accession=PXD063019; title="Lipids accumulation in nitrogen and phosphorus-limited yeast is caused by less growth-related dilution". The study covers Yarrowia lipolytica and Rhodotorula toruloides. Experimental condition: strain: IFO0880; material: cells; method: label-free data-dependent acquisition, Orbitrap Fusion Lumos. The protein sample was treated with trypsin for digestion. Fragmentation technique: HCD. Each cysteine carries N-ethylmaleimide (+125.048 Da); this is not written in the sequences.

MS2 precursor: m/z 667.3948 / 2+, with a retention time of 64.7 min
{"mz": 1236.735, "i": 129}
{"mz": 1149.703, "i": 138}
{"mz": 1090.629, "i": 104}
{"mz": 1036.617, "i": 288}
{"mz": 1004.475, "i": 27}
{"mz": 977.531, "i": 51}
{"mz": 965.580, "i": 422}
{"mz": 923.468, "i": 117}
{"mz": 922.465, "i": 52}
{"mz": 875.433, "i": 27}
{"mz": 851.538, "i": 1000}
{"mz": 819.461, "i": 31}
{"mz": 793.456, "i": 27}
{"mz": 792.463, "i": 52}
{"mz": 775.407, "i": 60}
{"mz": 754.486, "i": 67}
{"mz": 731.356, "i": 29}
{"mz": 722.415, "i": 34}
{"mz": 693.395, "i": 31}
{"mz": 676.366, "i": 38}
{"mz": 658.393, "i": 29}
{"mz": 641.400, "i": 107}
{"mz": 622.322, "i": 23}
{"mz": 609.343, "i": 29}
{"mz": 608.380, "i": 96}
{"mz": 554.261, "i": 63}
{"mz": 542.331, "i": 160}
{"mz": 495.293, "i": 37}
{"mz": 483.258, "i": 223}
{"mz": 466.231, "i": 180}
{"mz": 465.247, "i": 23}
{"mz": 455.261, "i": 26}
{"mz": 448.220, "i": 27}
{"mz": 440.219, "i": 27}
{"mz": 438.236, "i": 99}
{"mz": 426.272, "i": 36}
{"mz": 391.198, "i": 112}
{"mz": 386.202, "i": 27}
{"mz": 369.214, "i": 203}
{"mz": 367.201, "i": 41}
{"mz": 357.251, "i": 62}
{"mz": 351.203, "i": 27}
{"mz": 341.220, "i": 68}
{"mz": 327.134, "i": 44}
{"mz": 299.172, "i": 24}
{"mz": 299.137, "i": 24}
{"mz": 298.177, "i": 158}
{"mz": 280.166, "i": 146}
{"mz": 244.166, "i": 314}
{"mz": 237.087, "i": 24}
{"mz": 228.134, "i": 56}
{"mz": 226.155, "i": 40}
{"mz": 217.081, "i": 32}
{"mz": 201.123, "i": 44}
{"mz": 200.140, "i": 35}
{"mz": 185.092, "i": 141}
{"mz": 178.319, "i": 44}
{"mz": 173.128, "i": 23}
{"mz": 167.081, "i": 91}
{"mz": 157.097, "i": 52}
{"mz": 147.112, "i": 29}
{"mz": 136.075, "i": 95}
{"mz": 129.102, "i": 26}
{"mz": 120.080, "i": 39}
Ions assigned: y1+ +K = 147.112; y2+ +P = 244.166; y3+ +L = 357.251; y5+ +GQ = 542.331; y6+ +V = 641.400; y7+ +I = 754.486; y8+ +P = 851.538; y8++ = 426.272; y9+ +N = 965.580; y10+ +A = 1036.617; y11+ +L = 1149.703; y12+ +S = 1236.735; b2+ +PS = 185.092; b3+ +L = 298.177; b4+ +A = 369.214; b5+ +N = 483.258; b7+ +PI = 693.395; b8+ +V = 792.463; b11+ +GQL = 1090.629; y1-H2O+ = 129.102; y2-H2O+ = 226.155; b2-H2O+ = 167.081; b3-H2O+ = 280.166; b4-H2O+ = 351.203; b5-H2O+ = 465.247; b5-NH3+ = 466.231; b7-NH3+ = 676.366; a2+ = 157.097; a4+ = 341.220; a5+ = 455.261; prec-H2O++ = 658.393; internal SL-CO = 173.128; internal SL = 201.123; internal LAN = 299.172; internal SLAN = 386.202; internal PIVGQ = 495.293; internal PIVGQL = 608.380
Match: PSLANPIVGQLPK
Confidence: 99%
Formula: C61H104N16O17
Calculated mass: 1332.7765 Da
Precursor mass error: -1.1 ppm
Cleavages seen: 11 of 12
Source protein: Eukaryotic translation initiation factor 3 subunit B (PRT1, A0A0K3CEB3)
Position in protein: 480-492